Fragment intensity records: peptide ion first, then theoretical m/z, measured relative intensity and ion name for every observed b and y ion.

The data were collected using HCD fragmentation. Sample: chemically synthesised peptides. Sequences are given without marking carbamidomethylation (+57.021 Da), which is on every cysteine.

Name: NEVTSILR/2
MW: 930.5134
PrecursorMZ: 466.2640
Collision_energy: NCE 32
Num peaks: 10
175.119 13 y1
244.093 42 b2
288.203 7 y2
295.187 1 y5(2+)
343.161 11 b3
401.287 9 y3
488.319 27 y4
589.367 100 y5
688.435 81 y6
817.478 6 y7

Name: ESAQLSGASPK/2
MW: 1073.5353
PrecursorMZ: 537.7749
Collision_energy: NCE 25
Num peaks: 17
147.113 2 y1
217.082 10 b2
244.166 23 y2
288.119 4 b3
331.198 21 y3
394.219 12 y8(2+)
402.235 4 y4
416.178 8 b4
429.738 11 y9(2+)
459.256 37 y5
473.254 3 y10(2+)
529.262 11 b5
546.288 100 y6
659.372 59 y7
787.431 14 y8
858.468 12 y9
945.500 2 y10

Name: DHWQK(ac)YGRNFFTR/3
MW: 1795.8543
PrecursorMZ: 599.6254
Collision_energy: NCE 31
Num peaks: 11
175.119 3 y1
253.093 37 b2
439.172 5 b3
449.238 3 y7(2+)
530.770 5 y8(2+)
567.231 1 b4
615.823 10 y9(2+)
679.852 36 y10(2+)
684.346 2 y5
737.337 1 b5
772.891 100 y11(2+)

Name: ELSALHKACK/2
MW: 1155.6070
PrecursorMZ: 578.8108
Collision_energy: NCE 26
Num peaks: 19
147.113 32 y1
243.134 28 b2
307.143 8 y2
330.166 10 b3
378.181 36 y3
401.203 28 b4
414.231 20 y7(2+)
457.747 100 y8(2+)
505.758 28 b9(2+)
506.276 41 y4
514.287 55 b5
643.334 83 y5
651.346 11 b6
756.419 49 y6
779.441 12 b7
827.456 29 y7
850.478 11 b8
914.488 92 y8
1010.509 30 b9

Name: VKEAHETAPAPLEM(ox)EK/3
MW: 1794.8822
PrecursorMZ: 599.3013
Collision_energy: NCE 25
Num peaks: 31
228.171 4 b2
347.680 4 b6(2+)
381.689 87 y6(2+)
398.203 9 b7(2+)
417.207 2 y7(2+)
423.191 2 y3
433.722 64 b8(2+)
465.734 95 y8(2+)
482.248 26 b9(2+)
501.252 7 y9(2+)
517.767 88 b10(2+)
552.233 6 y4
565.309 4 b5
566.293 10 b11(2+)
616.297 2 y11(2+)
622.835 3 b12(2+)
665.317 8 y5
684.827 3 y12(2+)
694.352 3 b6
720.345 2 y13(2+)
762.370 100 y6
784.867 15 y14(2+)
795.400 7 b7
825.396 1 b15(2+)
833.407 12 y7
848.914 5 y15(2+)
866.437 62 b8
930.460 48 y8
1001.497 3 y9
1034.526 26 b10
1102.545 3 y10

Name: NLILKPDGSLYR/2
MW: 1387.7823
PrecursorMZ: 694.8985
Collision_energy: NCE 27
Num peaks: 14
175.119 2 y1
228.134 44 b2
341.218 63 b3
454.302 15 b4
468.251 10 y8(2+)
524.793 7 y9(2+)
581.335 20 y10(2+)
595.320 17 y5
637.877 2 y11(2+)
794.477 2 b7
807.400 100 y7
935.495 29 y8
1048.579 39 y9
1161.663 10 y10

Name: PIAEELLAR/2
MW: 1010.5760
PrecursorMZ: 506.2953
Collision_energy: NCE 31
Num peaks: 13
175.119 5 y1
211.144 29 b2
246.156 3 y2
282.181 9 b3
359.240 4 y3
411.224 4 b4
472.324 7 y4
540.266 2 b5
601.367 11 y5
653.350 1 b6
730.409 16 y6
801.446 100 y7
914.531 19 y8

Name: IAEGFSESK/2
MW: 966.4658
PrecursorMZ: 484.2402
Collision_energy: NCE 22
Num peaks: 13
185.128 68 b2
234.145 7 y2
314.171 11 b3
363.187 2 y3
371.193 2 b4
392.180 4 y7(2+)
427.698 4 y8(2+)
450.219 8 y4
518.261 1 b5
597.288 6 y5
654.309 34 y6
783.352 100 y7
854.389 54 y8

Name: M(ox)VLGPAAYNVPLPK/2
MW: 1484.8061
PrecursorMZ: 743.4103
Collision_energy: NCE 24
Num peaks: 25
244.166 27 y2
247.111 73 b2
357.250 2 y3
360.195 100 b3
417.217 24 b4
454.302 39 y4
535.306 19 y10(2+)
553.371 5 y5
563.816 10 y11(2+)
585.307 5 b6
620.358 29 y12(2+)
656.344 7 b7
667.414 8 y6
669.893 1 y13(2+)
819.407 3 b8
830.477 21 y7
901.514 14 y8
933.450 2 b9
972.551 4 y9
1032.518 12 b10
1069.604 63 y10
1126.625 100 y11
1239.710 47 y12
1242.655 5 b12
1338.778 1 y13

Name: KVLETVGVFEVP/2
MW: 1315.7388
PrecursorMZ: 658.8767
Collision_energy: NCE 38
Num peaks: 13
116.071 100 y1
215.139 13 y2
228.171 2 b2
341.255 4 b3
344.182 3 y3
470.297 6 b4
571.345 7 b5
670.413 8 b6
727.435 20 b7
746.408 2 y7
826.503 31 b8
973.572 9 b9
1102.614 9 b10

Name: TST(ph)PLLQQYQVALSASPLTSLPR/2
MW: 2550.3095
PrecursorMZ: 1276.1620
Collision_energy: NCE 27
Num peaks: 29
175.119 3 y1
272.172 46 y2
370.101 6 b3
385.256 11 y3
472.288 17 y4
573.336 12 y5
580.238 20 b5
693.322 12 b6
783.472 73 y7
821.380 7 b7
870.504 63 y8
941.541 36 y9
949.439 9 b8
986.547 5 y18(2+)
1028.573 100 y10
1091.615 56 y20(2+)
1112.502 7 b9
1141.658 49 y11
1182.122 9 y21(2+)
1212.695 94 y12
1240.561 10 b10
1311.763 32 y13
1339.629 20 b11
1410.667 12 b12
1439.822 35 y14
1523.750 10 b13
1602.885 26 y15
1730.944 24 y16
1859.002 18 y17

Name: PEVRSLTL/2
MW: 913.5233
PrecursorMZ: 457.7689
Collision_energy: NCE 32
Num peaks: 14
132.102 37 y1
227.103 37 b2
233.150 29 y2
241.640 4 b4(2+)
285.156 12 b5(2+)
341.698 22 b6(2+)
392.222 16 b7(2+)
482.272 7 b4
569.304 17 b5
589.367 14 y5
682.388 44 b6
688.435 79 y6
783.436 24 b7
817.478 100 y7

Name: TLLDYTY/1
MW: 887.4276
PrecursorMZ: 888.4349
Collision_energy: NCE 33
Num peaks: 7
182.081 6 y1
215.139 100 b2
283.129 33 y2
328.223 12 b3
443.250 37 b4
606.313 3 b5
707.361 3 b6